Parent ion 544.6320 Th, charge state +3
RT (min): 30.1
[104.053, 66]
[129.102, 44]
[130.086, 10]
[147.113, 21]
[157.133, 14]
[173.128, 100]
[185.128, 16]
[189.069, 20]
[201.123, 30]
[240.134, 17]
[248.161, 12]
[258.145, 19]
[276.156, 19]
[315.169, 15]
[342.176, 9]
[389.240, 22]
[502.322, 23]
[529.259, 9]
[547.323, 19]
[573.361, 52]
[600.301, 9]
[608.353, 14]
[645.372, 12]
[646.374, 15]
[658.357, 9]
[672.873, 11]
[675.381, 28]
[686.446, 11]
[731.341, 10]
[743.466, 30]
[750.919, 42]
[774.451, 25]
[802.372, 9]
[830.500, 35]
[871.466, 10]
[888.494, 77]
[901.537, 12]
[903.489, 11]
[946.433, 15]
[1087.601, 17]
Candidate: MGVEKDAASGLALLEK [90%]
Modifications: none
Chemical formula: C70H122N18O24S
Calculated monoisotopic mass: 1630.8600 Da
Precursor error: +8.7 ppm
Matched intensity: 57%
Cleavages seen: 14 of 15
Protein: Sel1 domain protein repeat-containing protein (Amuc_0225, B2UMB9)
Position in protein: 205-220
Species: Akkermansia muciniphila
Precursor neutral mass: 1630.874 Da
Stretches of unproven order: D6-A7
Interpreted peaks:
[104.053, 66] immonium M
[129.102, 44] y1-H2O
[130.086, 10] y1-NH3
[147.113, 21] y1
[157.133, 14] LA-CO internal
[173.128, 100] unknown
[185.128, 16] LA internal
[189.069, 20] b2
[201.123, 30] unknown
[240.134, 17] unknown
[248.161, 12] unknown
[258.145, 19] y2-H2O
[276.156, 19] y2
[315.169, 15] unknown
[342.176, 9] unknown
[389.240, 22] y3
[502.322, 23] y4
[529.259, 9] unknown
[547.323, 19] unknown
[573.361, 52] y5
[600.301, 9] unknown
[608.353, 14] y12++
[645.372, 12] unknown
[646.374, 15] unknown
[658.357, 9] unknown
[672.873, 11] y13++
[675.381, 28] unknown
[686.446, 11] y6
[731.341, 10] b7
[743.466, 30] y7
[750.919, 42] y15++
[774.451, 25] unknown
[802.372, 9] b8
[830.500, 35] y8
[871.466, 10] unknown
[888.494, 77] unknown
[901.537, 12] y9
[903.489, 11] unknown
[946.433, 15] b10
[1087.601, 17] y11
Probable co-eluting peptide: SLNVQWITK/2 at m/z 544.81, with 201.123 [b2]; 248.161 [y2]; 315.169 [b3]; 547.323 [y4]; 675.381 [y5]; 774.451 [y6]; 888.494 [y7]

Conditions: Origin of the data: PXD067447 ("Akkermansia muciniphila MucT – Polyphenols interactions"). The biological source of the sample is Akkermansia muciniphila ATCC BAA-835. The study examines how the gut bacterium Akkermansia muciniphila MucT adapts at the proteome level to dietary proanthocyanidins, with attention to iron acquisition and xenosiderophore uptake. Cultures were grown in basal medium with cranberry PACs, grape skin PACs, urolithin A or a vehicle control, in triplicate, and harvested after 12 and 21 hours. Conditions of this sample: strain: MucT (ATCC BAA-835); material: cells; medium: basal medium; treatment: vehicle control; time: 12 h. Proteolysis was carried out with trypsin. Instrument: Orbitrap Exploris 480; fragmentation: HCD.